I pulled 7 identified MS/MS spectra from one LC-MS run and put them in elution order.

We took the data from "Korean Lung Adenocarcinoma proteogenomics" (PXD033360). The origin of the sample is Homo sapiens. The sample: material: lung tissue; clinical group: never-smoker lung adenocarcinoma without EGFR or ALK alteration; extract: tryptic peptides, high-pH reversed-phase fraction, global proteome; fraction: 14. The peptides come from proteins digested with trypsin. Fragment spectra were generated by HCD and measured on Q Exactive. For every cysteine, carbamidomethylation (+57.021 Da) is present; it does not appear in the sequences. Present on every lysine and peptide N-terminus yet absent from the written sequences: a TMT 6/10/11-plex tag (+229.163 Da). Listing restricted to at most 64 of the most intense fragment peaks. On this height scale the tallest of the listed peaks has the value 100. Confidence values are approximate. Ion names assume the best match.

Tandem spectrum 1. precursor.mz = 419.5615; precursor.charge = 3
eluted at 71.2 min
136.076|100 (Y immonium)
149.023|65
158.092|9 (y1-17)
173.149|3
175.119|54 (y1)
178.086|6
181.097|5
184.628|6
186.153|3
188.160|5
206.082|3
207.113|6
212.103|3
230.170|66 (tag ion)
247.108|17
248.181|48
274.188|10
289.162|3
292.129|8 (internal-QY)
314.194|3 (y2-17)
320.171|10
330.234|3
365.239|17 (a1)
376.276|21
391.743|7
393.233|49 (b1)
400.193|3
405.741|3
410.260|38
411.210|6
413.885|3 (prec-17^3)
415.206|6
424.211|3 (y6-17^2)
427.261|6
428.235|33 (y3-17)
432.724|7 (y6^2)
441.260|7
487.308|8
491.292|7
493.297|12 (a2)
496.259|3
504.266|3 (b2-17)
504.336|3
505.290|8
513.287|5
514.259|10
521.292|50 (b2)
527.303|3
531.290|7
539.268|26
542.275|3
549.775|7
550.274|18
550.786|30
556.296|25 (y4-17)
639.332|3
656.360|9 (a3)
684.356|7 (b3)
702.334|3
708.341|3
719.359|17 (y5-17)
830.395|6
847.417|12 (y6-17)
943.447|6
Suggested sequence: YQYQNRR 0.95
Formula: C52[13C]4H86N17[15N]O15; Precursor error: +0.2 ppm; Source protein: Programmed cell death protein 10 (PDCD10, Q9BUL8); Species: Homo sapiens; Measured neutral mass: 1255.663 Da

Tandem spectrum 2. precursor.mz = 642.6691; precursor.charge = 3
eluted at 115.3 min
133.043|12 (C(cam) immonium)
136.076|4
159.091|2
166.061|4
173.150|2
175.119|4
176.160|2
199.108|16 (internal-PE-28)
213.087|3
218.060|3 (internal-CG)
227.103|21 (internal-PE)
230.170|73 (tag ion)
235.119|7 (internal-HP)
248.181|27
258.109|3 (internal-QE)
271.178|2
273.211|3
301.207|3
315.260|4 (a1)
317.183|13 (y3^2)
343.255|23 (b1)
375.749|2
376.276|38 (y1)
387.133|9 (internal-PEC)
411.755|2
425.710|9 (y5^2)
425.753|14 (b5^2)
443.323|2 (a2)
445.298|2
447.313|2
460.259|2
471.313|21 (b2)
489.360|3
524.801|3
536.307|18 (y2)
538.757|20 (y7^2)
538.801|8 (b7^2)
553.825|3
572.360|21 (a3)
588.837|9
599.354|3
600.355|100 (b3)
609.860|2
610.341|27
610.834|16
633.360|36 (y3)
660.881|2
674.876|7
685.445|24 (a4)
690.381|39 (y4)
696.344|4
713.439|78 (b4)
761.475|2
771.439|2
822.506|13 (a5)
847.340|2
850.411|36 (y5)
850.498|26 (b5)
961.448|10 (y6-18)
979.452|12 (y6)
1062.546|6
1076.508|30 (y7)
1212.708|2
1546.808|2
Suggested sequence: LQEIHPECGPCK 0.99
Formula: C77[13C]8H138N20[15N]2O24S2; Precursor error: -2.6 ppm; Source protein: General transcription factor 3C polypeptide 1 (GTF3C1, Q12789); Species: Homo sapiens; Measured neutral mass: 1924.985 Da

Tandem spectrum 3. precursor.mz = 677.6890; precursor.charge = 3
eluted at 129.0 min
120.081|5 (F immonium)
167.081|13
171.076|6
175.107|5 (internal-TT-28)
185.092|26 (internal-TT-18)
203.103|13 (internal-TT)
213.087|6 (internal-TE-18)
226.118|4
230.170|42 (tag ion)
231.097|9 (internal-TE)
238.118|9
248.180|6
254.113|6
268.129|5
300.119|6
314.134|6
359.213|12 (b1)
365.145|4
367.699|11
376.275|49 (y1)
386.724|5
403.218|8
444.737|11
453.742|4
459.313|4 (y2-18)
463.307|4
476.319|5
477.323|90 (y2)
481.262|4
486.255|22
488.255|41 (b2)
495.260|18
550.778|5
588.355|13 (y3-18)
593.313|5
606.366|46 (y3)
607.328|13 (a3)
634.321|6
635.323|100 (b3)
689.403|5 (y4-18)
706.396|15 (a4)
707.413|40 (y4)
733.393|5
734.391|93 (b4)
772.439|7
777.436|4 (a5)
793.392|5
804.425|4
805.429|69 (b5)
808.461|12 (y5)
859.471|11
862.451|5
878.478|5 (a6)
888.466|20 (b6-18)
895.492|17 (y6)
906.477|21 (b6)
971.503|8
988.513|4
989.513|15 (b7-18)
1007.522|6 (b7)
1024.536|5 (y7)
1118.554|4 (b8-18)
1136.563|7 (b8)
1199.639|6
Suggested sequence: EEFVATTESTTETK 0.99
Formula: C82[13C]8H145N17[15N]2O33; Precursor error: -0.5 ppm; Source protein: Polymeric immunoglobulin receptor (PIGR, P01833); Species: Homo sapiens; Measured neutral mass: 2030.045 Da

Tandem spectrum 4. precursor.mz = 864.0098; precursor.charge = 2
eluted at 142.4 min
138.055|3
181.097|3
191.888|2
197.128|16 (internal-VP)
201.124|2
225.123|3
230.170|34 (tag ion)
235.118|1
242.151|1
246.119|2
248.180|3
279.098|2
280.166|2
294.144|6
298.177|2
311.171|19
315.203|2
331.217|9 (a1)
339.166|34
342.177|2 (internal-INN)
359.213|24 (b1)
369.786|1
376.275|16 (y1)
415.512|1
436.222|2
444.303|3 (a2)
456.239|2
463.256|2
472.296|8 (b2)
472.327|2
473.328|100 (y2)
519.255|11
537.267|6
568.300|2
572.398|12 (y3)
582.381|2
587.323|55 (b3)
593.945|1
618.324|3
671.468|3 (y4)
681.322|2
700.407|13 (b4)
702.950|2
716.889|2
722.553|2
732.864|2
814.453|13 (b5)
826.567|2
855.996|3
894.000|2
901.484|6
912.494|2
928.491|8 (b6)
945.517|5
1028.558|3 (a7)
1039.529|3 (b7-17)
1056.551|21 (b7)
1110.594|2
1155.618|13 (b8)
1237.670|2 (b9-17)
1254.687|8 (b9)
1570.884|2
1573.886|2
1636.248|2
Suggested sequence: ELDINNQVVPK 0.99
Formula: C71[13C]8H133N17[15N]2O23; Precursor error: +1.1 ppm; Source protein: Protein GOLM2 (GOLM2, Q6P4E1); Species: Homo sapiens; Measured neutral mass: 1726.005 Da

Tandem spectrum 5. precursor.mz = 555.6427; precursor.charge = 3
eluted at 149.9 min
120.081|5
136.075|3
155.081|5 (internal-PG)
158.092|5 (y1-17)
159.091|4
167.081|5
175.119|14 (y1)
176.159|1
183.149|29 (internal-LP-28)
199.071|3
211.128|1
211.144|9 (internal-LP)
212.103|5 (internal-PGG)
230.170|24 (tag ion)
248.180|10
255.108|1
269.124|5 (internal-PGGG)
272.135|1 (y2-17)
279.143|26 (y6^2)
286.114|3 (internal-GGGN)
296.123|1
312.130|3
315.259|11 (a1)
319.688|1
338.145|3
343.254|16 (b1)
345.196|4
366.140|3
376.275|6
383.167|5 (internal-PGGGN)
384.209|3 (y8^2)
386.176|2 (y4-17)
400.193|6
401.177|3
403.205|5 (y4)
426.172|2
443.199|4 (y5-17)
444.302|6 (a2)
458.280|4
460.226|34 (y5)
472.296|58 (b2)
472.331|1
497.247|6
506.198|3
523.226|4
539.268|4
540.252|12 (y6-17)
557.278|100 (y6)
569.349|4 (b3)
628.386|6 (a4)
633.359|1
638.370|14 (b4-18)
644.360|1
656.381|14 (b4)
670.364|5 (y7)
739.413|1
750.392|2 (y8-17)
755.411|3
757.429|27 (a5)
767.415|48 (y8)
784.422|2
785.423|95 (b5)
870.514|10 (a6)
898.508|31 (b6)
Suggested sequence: IEPSELPLPGGGNR 0.99
Formula: C70[13C]4H122N19[15N]O23; Precursor error: -2.0 ppm; Source protein: Rho guanine nucleotide exchange factor 16 (ARHGEF16, Q5VV41); Species: Homo sapiens; Measured neutral mass: 1663.906 Da

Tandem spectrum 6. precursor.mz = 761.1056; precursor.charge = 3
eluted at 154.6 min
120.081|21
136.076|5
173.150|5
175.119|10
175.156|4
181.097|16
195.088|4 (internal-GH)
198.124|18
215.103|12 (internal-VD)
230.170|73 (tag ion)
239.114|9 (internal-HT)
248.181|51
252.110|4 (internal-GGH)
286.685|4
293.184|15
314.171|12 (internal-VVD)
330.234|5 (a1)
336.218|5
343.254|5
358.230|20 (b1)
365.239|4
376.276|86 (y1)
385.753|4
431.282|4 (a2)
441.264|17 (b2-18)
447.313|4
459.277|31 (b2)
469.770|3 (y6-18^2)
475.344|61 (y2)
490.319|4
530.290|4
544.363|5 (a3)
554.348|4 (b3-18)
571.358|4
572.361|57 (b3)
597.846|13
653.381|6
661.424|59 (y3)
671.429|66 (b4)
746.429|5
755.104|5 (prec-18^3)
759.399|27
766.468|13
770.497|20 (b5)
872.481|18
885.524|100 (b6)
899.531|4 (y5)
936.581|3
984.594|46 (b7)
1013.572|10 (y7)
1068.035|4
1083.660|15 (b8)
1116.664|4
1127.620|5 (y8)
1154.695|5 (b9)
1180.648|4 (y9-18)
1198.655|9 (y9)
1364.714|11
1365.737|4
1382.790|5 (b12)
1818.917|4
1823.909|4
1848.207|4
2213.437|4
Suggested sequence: QTLVVDVVANGGHTWVK 0.99
Formula: C98[13C]8H171N25[15N]2O28; Precursor error: -2.0 ppm; Source protein: UPF0415 protein C7orf25 (C7orf25, Q9BPX7); Species: Homo sapiens; Measured neutral mass: 2280.295 Da

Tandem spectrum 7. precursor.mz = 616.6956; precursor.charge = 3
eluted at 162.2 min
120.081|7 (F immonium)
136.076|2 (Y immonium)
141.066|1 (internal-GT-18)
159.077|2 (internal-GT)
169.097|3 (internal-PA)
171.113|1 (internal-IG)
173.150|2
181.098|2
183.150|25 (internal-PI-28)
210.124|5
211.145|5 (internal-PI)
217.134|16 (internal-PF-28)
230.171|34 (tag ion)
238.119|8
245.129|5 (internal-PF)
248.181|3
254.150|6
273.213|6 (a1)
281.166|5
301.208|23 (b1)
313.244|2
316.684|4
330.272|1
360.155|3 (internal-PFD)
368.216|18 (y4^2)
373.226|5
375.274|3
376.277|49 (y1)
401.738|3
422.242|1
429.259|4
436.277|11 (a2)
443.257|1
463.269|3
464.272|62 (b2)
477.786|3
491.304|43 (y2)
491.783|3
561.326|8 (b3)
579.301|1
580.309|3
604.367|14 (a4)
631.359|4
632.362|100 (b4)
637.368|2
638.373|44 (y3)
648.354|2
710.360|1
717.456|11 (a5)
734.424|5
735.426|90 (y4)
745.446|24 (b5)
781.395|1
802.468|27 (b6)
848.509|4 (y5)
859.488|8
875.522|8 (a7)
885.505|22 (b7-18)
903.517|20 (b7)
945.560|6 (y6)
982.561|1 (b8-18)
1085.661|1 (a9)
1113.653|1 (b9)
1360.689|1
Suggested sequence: AYPAIGTPIPFDK 0.99
Formula: C83[13C]8H140N16[15N]2O22; Precursor error: +2.8 ppm; Source protein: Collagen alpha-1(X) chain (COL10A1, Q03692); Species: Homo sapiens; Measured neutral mass: 1847.065 Da